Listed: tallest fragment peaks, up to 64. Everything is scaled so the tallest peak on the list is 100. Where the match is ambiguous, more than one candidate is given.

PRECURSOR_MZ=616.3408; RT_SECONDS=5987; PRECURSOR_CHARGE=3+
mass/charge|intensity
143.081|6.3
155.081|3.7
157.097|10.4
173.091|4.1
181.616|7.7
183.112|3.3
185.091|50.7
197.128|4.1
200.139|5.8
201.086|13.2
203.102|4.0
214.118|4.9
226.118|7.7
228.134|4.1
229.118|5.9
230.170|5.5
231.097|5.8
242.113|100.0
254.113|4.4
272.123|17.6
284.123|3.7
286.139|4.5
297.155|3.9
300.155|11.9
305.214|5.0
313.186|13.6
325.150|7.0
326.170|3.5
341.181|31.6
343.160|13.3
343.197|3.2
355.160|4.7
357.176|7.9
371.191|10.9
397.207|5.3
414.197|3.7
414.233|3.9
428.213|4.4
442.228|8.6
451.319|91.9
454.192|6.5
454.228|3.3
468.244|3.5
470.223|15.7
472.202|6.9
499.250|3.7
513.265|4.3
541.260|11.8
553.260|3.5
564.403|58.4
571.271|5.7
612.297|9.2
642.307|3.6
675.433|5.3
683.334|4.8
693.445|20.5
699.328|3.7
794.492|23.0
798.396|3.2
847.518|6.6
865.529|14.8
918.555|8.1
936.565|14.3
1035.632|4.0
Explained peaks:
y1+ +K(tmtpro): 451.319
y2+ +I: 564.403
y3+ +E: 693.445
y4+ +T: 794.492
y5+ +A: 865.529
y6+ +A: 936.565
y7+ +V: 1035.632
b2+ +(ac)-AA: 185.091
b3+ +G: 242.113
b4+ +V: 341.181
b5+ +E: 470.223
b6+ +A: 541.260
b7+ +A: 612.297
b8+ +A: 683.334
y3-H2O+: 675.433
y5-H2O+: 847.518
y6-H2O+: 918.555
a2+: 157.097
a3+: 214.118
a4+: 313.186
a5+: 442.228
a6+: 513.265
internal-AA: 143.081
internal-AT-H2O: 155.081
internal-AT: 173.091
internal-EA: 201.086
internal-TE-CO: 203.102
internal-AGV: 228.134
internal-VE: 229.118
internal-TE: 231.097
internal-EAA-H2O: 254.113
internal-EAA: 272.123
internal-GVE: 286.139
internal-VEA: 300.155
internal-EAAA: 343.160
internal-VAAT: 343.197
internal-AGVE: 357.176
internal-VEAA: 371.191
intact tag: 305.214
Rank 1: (ac)-AAGVEAAAEVAATEIK(tmtpro), 99%
PTMs: acetylation on the N-terminus and a TMTpro tag on K16
Chemical formula: C74[13C]7H136N18[15N]2O28
Calculated monoisotopic mass: 1846.0008 Da
Precursor mass error: -0.2 ppm
Intensity explained: 84%
Organism: Homo sapiens
Stretches of unproven order: A1-A2

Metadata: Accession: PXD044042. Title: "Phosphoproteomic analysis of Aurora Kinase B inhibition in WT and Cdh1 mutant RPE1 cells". Sample from Homo sapiens. The digest was prepared with trypsin. Precursors were fragmented using HCD; instrument: Orbitrap Eclipse.